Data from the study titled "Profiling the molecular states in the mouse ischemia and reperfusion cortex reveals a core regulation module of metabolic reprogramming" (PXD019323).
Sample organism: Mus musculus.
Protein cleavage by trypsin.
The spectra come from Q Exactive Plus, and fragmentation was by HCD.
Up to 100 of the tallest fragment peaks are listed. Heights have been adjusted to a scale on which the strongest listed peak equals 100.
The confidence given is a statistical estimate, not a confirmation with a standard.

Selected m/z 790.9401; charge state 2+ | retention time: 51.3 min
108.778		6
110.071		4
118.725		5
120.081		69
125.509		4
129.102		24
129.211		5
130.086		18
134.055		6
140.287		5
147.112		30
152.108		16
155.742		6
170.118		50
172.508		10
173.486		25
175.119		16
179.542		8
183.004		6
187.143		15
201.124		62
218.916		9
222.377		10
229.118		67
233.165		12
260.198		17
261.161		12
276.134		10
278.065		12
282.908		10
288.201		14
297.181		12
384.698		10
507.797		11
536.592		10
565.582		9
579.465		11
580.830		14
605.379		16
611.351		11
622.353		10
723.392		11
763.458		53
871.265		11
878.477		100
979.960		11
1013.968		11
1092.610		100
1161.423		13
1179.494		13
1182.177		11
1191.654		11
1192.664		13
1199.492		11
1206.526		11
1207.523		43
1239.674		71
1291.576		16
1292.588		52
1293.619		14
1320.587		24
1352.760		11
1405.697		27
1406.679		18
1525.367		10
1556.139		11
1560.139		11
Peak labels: y1 +R at 175.12, y2 +L at 288.20, y5 +FGL at 605.38, y7 +SA at 763.46, y8 +D at 878.48, y9 +K[hydroxyisobutyryl] at 1092.61, y10 +F at 1239.67, y11 +L at 1352.76, b2 +DL at 229.12, a2 at 201.12, int. LF-CO at 233.17, int. LF at 261.16, int. AFG at 276.13, Imm-F at 120.08
Call: DLLFK[hydroxyisobutyryl]DSAFGLLR 90%
Theoretical neutral mass: 1579.8610 Da; Backbone bonds with an ion: 8 of 12; Protein match: Serotransferrin (Tf, Q921I1); Protein positions: 311-323; Observed mass: 1579.866 Da; Stretches of unproven order: D1-L2, S7-A8, F9-L11